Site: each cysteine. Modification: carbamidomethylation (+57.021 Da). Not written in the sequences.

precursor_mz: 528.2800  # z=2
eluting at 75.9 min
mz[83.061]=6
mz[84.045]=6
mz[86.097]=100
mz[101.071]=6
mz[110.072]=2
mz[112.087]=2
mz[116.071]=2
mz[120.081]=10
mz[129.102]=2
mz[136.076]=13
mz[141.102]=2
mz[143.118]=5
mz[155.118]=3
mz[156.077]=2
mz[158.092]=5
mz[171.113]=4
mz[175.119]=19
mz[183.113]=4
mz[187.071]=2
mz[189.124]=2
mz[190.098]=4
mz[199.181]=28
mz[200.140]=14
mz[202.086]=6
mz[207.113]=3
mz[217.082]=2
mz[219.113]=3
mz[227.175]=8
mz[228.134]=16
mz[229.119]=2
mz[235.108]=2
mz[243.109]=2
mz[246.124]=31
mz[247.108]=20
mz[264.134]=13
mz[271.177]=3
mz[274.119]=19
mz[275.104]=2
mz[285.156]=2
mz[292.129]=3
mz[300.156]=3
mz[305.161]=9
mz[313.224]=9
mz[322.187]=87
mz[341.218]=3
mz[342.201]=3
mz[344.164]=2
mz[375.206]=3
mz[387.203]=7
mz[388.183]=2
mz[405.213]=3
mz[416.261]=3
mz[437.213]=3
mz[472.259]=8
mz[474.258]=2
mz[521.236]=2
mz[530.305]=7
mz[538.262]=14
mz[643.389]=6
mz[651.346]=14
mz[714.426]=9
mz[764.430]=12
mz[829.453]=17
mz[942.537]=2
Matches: {"QYLITDFR": "99%"}
Modified residues: none | Precursor error: +0.7 ppm | Matched intensity: 58% | Bond coverage: 6 of 7 | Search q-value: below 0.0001 | Precursor neutral mass: 1054.545 Da
Peak labels: imm. Q-NH3 at 84.05 | imm. L/I at 86.10 | a1 at 101.07 | imm. R-NH3 at 112.09 | imm. F at 120.08 | imm. Y at 136.08 | y1-NH3 at 158.09 | y1 at 175.12 | int(TD) at 217.08 | a2 at 264.13 | b2-H2O at 274.12 | b2-NH3 at 275.10 | b2 at 292.13 | y2-NH3 at 305.16 | y2 at 322.19 | b3-H2O at 387.20 | b3-NH3 at 388.18 | b3 at 405.21 | y3 at 437.21 | y4-NH3 at 521.24 | y4 at 538.26 | y5 at 651.35 | y6 at 764.43
Probably co-isolated: LLDALNGAIR, charge 2, m/z 528.31; its peaks: b2 at 227.18 | b3 at 342.20 | y4 at 416.26 | y5 at 530.31 | y6 at 643.39 | y7 at 714.43 | y8 at 829.45 | y9 at 942.54

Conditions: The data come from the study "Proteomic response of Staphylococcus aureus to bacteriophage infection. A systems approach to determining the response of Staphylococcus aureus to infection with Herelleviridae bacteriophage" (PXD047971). Species of origin: Staphylococcus aureus. Sample details: strain: SA191REV (sequence type 239); material: cells; medium: LB. Protease for the digest: trypsin. Data were collected on Q Exactive HF.